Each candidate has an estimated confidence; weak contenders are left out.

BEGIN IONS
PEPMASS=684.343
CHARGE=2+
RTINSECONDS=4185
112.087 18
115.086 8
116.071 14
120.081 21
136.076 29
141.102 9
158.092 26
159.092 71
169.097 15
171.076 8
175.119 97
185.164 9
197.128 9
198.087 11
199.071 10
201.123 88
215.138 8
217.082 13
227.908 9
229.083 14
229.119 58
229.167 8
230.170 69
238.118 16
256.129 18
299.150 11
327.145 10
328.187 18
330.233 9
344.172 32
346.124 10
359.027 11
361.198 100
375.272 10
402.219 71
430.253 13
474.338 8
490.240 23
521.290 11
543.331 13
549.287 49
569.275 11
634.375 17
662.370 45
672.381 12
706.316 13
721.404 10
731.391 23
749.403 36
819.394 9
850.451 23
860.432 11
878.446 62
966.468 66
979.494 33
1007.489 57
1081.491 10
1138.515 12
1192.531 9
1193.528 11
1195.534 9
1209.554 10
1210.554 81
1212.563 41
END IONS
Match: (+229.16)-GDFLSEEWR - almost certain
Mods: a TMT 6/10/11-plex tag on the N-terminus | Chemical formula: C59[13C]4H91N14[15N]O19 | Share of listed intensity explained: 67% | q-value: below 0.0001 | From protein: Histone-lysine N-methyltransferase, H3 lysine-79 specific (DOT1L, Q8TEK3) | Taxon: Homo sapiens | Observed mass: 1366.671 Da | Order taken from the database: none
Explained peaks:
112.087	imm. R-NH3
120.081	imm. F
158.092	y1-NH3
159.092	imm. W
175.119	y1
199.071	internal SE-H2O
201.123	internal LS
217.082	internal SE
230.170	whole tag
344.172	y2-NH3
346.124	internal SEE
361.198	y2
402.219	b2
490.240	y3
521.290	a3
549.287	b3
634.375	a4
662.370	b4
706.316	y5
721.404	a5
731.391	b5-H2O
749.403	b5
819.394	y6
850.451	a6
860.432	b6-H2O
878.446	b6
966.468	y7
979.494	a7
1007.489	b7
1081.491	y8

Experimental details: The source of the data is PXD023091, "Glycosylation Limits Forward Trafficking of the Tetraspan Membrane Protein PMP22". The sample was sourced from Homo sapiens. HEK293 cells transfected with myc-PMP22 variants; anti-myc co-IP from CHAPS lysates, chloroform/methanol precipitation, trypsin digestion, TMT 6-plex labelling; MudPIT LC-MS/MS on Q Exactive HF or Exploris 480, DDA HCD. Recorded for this sample: strain: HEK293; material: cell lysate; treatment: anti-myc co-immunoprecipitation (PMP22 bait); extract: anti-myc immunoprecipitate; method: TMT 6-plex, MudPIT LC-MS/MS. Proteolytic enzyme: trypsin. Ion dissociation was performed by HCD.